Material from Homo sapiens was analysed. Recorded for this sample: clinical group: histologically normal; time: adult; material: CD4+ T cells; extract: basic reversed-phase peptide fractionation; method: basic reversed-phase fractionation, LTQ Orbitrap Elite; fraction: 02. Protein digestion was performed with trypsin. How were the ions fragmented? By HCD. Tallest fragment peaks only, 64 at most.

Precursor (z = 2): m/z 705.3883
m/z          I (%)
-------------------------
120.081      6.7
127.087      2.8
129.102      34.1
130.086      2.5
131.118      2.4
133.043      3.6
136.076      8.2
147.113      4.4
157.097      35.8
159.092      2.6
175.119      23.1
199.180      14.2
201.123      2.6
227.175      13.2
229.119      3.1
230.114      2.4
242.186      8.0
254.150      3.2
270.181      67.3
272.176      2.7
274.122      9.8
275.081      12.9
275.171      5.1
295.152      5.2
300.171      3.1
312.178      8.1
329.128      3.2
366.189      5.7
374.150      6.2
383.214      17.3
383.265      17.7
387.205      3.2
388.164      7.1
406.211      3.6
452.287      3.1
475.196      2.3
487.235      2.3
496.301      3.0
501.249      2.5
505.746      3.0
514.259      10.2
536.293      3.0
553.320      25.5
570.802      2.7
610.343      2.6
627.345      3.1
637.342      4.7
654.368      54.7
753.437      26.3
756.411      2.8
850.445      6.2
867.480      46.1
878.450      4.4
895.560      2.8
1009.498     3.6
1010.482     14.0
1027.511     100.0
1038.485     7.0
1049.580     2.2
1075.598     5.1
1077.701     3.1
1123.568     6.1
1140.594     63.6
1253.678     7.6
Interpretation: [Carbamyl]-LIIC[Carbamidomethyl]NVTGIAHR (0.99)
PTMs: carbamylation on the N-terminus and carbamidomethylation on C4
From protein: Transcription elongation factor SPT6 (SUPT6H, Q7KZ85)
Protein positions: 1166-1177
Species: Homo sapiens
Precursor neutral mass: 1408.762 Da
Order not fixed by the main ion series: none
Peak annotations:
175.119  y1+
312.178  y2+
383.214  y3+
496.301  y4+
553.320  y5+
654.368  y6+
753.437  y7+
867.480  y8+
1027.511  y9+
514.259  y9++
1140.594  y10+
570.802  y10++
1253.678  y11+
627.345  y11++
157.097  b1+
270.181  b2+
383.265  b3+
756.411  b6+
295.152  y2-NH3+
366.189  y3-NH3+
536.293  y5-NH3+
637.342  y6-NH3+
850.445  y8-NH3+
1009.498  y9-H2O+
1010.482  y9-NH3+
505.746  y9-NH3++
1123.568  y10-NH3+
129.102  a1+
242.186  a2+
199.180  int. II-CO
201.123  int. VT
227.175  int. II
274.122  int. IC[Carbamidomethyl]
275.081  int. C[Carbamidomethyl]N
374.150  int. C[Carbamidomethyl]NV
387.205  int. IIC[Carbamidomethyl]
388.164  int. IC[Carbamidomethyl]N
475.196  int. C[Carbamidomethyl]NVT
487.235  int. IC[Carbamidomethyl]NV
501.249  int. IIC[Carbamidomethyl]N
133.043  C(cam) immonium